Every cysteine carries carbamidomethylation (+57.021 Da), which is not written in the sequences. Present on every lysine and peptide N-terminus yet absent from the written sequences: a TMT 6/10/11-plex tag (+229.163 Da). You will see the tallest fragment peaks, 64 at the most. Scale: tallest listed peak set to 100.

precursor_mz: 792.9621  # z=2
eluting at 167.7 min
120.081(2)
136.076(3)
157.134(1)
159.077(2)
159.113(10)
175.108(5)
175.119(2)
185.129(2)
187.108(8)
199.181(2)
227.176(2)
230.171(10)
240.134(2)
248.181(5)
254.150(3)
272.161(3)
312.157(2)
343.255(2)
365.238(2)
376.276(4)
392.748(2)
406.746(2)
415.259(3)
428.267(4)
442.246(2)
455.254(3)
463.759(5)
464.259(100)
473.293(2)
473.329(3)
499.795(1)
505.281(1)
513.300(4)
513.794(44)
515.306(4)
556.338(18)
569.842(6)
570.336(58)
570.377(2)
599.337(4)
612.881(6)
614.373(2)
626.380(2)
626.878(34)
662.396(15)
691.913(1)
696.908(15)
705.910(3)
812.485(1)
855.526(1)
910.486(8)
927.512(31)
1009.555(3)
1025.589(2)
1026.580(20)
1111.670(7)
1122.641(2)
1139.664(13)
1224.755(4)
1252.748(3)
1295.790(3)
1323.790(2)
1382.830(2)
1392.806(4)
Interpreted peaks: y2 +VG (175.108) | b5 (812.485) | b6 +D (927.512) | b6^2 (464.259) | b7 +V (1026.580) | b7^2 (513.794) | b8 +I (1139.664) | b8^2 (570.336) | b9 +L (1252.748) | b9^2 (626.878) | b10 +A (1323.790) | b10^2 (662.396) | b11^2 +S (705.910) | b3-NH3 (599.337) | b6-NH3 (910.486) | b6-H2O^2 (455.254) | b7-NH3 (1009.555) | b7-NH3^2 (505.281) | b8-NH3 (1122.641) | b11-H2O (1392.806) | b11-H2O^2 (696.908) | a8 (1111.670) | a9 (1224.755) | a10 (1295.790) | int LA-CO (157.134) | int AS (159.077) | int SV-CO (159.113) | int LA (185.129) | int SV (187.108) | int IL-CO (199.181) | int IL (227.176) | int LAS-H2O (254.150) | int LAS (272.161) | int PVD (312.157) | intact tag (230.171)
Proposed peptides:
* ERTPVDVILASVG	99%
Molecular formula: C67[13C]4H122N17[15N]O22
Explained intensity: 81%
Backbone bonds with an ion: 7 of 12
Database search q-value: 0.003
Source protein: Coatomer subunit gamma-2 (COPG2, Q9UBF2)
Location: 859-871
Protein's organism: Homo sapiens
Neutral mass: 1583.910 Da
Residues whose order the peaks leave open: E1-V5, V12-G13

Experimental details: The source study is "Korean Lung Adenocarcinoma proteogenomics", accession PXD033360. This one is from Homo sapiens. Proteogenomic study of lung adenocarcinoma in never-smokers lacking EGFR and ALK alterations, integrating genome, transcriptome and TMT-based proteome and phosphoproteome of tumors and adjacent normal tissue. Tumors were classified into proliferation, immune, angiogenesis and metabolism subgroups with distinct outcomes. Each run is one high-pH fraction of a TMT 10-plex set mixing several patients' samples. Recorded for this sample: material: lung tissue; clinical group: never-smoker lung adenocarcinoma without EGFR or ALK alteration; extract: tryptic peptides, high-pH reversed-phase fraction, global proteome; fraction: 3. The proteins had been digested by trypsin. Instrument used: Q Exactive. Fragmentation used: HCD.